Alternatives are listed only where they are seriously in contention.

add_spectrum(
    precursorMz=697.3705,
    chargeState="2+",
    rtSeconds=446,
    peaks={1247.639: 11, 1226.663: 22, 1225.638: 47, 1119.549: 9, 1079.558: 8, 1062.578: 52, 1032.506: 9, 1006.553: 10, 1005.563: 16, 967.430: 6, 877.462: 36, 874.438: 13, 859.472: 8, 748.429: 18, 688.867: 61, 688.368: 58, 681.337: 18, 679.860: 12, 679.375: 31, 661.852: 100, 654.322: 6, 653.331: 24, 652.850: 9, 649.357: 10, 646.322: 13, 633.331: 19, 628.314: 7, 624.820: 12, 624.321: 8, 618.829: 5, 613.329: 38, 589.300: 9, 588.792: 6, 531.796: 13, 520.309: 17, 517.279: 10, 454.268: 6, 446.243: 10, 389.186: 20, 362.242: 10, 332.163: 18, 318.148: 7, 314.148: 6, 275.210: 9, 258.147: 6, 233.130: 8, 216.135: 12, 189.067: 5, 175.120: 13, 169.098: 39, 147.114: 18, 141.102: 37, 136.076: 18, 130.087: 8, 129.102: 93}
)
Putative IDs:
  APYGKEVEGTSKK (99%)
Modified residues: none; Monoisotopic mass: 1392.7249 Da; Error: +1.1 ppm; Share of listed intensity explained: 83%; Bonds covered: 11 of 12; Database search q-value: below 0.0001; Protein: DNA primase DnaG (dnaG, Q6LXR3); Taxon: Methanococcus maripaludis; Order not shown by the fragments: G9-T10
Annotated peaks: 147.114 y1 +K, 275.210 y2 +K, 362.242 y3 +S, 520.309 y5 +GT, 649.357 y6 +E, 748.429 y7 +V, 877.462 y8 +E, 1005.563 y9 +K, 1062.578 y10 +G, 531.796 y10++, 1225.638 y11 +Y, 613.329 y11++, 661.852 y12++ +P, 169.098 b2 +AP, 332.163 b3 +Y, 389.186 b4 +G, 517.279 b5 +K, 646.322 b6 +E, 874.438 b8 +VE, 1032.506 b10 +GT, 1119.549 b11 +S, 1247.639 b12 +K, 624.321 b12++, 129.102 y1-H2O, 130.087 y1-NH3, 859.472 y8-H2O, 652.850 y12-H2O++, 653.331 y12-NH3++, 314.148 b3-H2O, 628.314 b6-H2O, 141.102 a2, 688.368 p-H2O++, 688.867 p-NH3++, 216.135 internal SK, 258.147 internal KE, 318.148 internal PYG, 446.243 internal PYGK, 136.076 imm(Y), 624.820 b12++ isotope

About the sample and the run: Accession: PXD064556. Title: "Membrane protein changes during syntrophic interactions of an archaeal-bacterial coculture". The study covers Nitratidesulfovibrio vulgaris str. Hildenborough and Methanococcus maripaludis S2. Recorded for this sample: treatment: monoculture; material: whole cells; medium: CCMA medium, anaerobic, 37 °C; time: stationary phase. Digested with trypsin. Which instrument and fragmentation? Orbitrap Exploris 480 and HCD.